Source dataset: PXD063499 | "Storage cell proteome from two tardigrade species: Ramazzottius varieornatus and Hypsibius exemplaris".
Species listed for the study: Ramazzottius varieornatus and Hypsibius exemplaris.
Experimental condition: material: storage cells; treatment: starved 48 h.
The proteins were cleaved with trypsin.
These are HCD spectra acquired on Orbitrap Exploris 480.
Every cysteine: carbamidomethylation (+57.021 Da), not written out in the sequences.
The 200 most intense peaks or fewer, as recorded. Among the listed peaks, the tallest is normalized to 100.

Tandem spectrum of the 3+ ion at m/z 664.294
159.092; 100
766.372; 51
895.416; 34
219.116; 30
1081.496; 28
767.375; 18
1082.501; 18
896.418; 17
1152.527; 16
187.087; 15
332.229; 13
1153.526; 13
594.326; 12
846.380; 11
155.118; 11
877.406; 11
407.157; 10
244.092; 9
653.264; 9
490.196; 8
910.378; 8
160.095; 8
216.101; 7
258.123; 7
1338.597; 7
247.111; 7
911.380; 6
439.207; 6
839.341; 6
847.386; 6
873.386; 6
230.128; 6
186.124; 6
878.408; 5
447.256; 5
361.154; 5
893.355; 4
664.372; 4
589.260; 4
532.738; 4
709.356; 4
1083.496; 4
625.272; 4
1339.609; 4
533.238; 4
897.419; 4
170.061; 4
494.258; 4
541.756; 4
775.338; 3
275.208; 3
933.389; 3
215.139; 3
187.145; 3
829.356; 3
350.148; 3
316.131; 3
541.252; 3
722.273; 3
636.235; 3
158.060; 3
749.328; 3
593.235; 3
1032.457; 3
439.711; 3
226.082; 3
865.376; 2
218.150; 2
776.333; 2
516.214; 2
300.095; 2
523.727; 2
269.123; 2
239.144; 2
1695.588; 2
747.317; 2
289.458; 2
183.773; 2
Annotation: 159.092 [immonium W], 766.372 [y7], 895.416 [y8], 219.116 [a2], 1081.496 [y9], 767.375 [y7+i], 1082.501 [y9+i], 896.418 [y8+i], 1152.527 [y10], 332.229 [y3], 1153.526 [y10+i], 594.326 [y5], 846.380 [b7-CH4SO], 877.406 [y8-H2O], 407.157 [NEY internal], 244.092 [NE internal], 653.264 [b5], 490.196 [b4], 910.378 [b7], 160.095 [immonium W+i], 258.123 [WA internal], 247.111 [b2], 911.380 [b7+i], 439.207 [y8-H2O^2], 839.341 [b6], 847.386 [b7-CH4SO+i], 230.128 [WA-CO internal], 186.124 [GK internal], 878.408 [y8-H2O+i], 447.256 [y4], 361.154 [b3], 893.355 [b7-NH3], 589.260 [b5-CH4SO], 532.738 [y9-NH3^2], 709.356 [y6], 1083.496 [y9+2i], 533.238 [y9-NH3^2+i], 897.419 [y8+2i], 541.756 [y9^2+i], 775.338 [b6-CH4SO], 275.208 [y2], 350.148 [YW internal], 316.131 [WE internal], 541.252 [y9^2], 636.235 [b5-NH3], 593.235 [NEYW internal], 1032.457 [b8-CH4SO], 439.711 [y8-H2O^2+i], 226.082 [NE-H2O internal]
Likeliest peptide: M(+15.99)VNEYWAWEGDFDGKK
Posterior probability: 99%
Mods: oxidation on M1 | Matched intensity: 83% | Bond coverage: 13 of 15 | Protein match: Elongation factor 1-gamma (RvY_09564-1, A0A1D1VEB3) | Taxon: Ramazzottius varieornatus | Neutral mass: 1989.860 Da | Order not shown by the fragments: M1-V2